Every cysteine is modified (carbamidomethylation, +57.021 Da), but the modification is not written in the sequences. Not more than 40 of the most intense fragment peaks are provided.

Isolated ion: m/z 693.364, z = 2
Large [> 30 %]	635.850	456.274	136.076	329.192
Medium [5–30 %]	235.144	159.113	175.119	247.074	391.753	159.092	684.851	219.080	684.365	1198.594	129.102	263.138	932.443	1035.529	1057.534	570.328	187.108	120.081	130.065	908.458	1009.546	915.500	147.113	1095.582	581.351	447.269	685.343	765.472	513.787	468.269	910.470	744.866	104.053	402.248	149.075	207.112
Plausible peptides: {"DMLDEALLRPGR": "99%"}
Modified residues: none
Theoretical neutral mass: 1384.7133 Da
Intensity explained: 56%
Precursor neutral mass: 1384.713 Da
Order not fixed by the main ion series: A6-R9, P10-G11
What each peak is: imm(M) 104.053 | y1 175.119 | a2 219.080 | b2 247.074 | y3 329.192 | y7^2+ 391.753 | y8-H2O^2+ 447.269 | y8^2+ 456.274 | y4-NH3 468.269 | y9^2+ 513.787 | y10^2+ 570.328 | y5-NH3 581.351 | y11^2+ 635.850 | parent-H2O^2+ 684.365 | parent-NH3^2+ 684.851 | y7-NH3 765.472 | y9-NH3 1009.546 | b9 1057.534

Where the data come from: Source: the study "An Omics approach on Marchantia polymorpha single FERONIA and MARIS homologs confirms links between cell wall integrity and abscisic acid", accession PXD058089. The material is from Marchantia polymorpha. Sample details: run type: fraction series; material: thallus with rhizoids; pooled conditions: Tak-1, Tak-2, Mpfer-1, Mpmri-1; extract: strong cation exchange fractionation; fraction: SCX fraction 8. Protease: trypsin. MS/MS on Q Exactive Plus, fragmentation by HCD.